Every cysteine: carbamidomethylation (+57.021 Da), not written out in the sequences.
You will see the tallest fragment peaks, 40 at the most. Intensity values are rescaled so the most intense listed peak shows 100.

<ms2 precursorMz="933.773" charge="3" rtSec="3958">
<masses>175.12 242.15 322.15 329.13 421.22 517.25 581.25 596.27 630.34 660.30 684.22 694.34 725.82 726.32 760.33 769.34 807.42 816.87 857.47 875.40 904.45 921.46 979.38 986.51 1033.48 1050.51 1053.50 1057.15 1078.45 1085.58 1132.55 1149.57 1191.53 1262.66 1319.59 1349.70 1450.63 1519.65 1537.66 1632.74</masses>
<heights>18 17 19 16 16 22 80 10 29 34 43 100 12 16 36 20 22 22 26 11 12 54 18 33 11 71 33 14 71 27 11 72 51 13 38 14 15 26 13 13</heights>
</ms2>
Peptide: ADYEDHTFVLQMSIVENIICVM[+15.9949]R
Match confidence: 99%
Modified residues: oxidation on M22
Elemental formula: C121H191N31O39S3
Explained intensity: 94%
Bonds covered: 15 of 22
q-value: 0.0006
Taxon: Caenorhabditis elegans
Observed mass: 2798.297 Da
Order not fixed by the main ion series: A1-F8
Peak assignments: 175.12: y1, 322.15: y2, 421.22: y3, 581.25: y4, 694.34: y5, 807.42: y6, 921.46: y7, 1050.51: y8, 1149.57: y9, 1262.66: y10, 1349.70: y11, 979.38: b8, 1078.45: b9, 1191.53: b10, 596.27: b10^2, 1319.59: b11, 660.30: b11^2, 1450.63: b12, 725.82: b12^2, 1537.66: b13, 769.34: b13^2, 875.40: b15^2, 1053.50: b18^2, 517.25: y4-CH4SO, 630.34: y5-CH4SO, 857.47: y7-CH4SO, 904.45: y7-NH3, 986.51: y8-CH4SO, 1033.48: y8-NH3, 1085.58: y9-CH4SO, 1132.55: y9-NH3, 1519.65: b13-H2O, 760.33: b13-H2O^2, 1632.74: b14-H2O, 816.87: b14-H2O^2, 242.15: int(LQ), 726.32: b12^2+i

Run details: Species sampled: Caenorhabditis elegans. Proteolytic enzyme: trypsin. These spectra were measured on Orbitrap Ascend.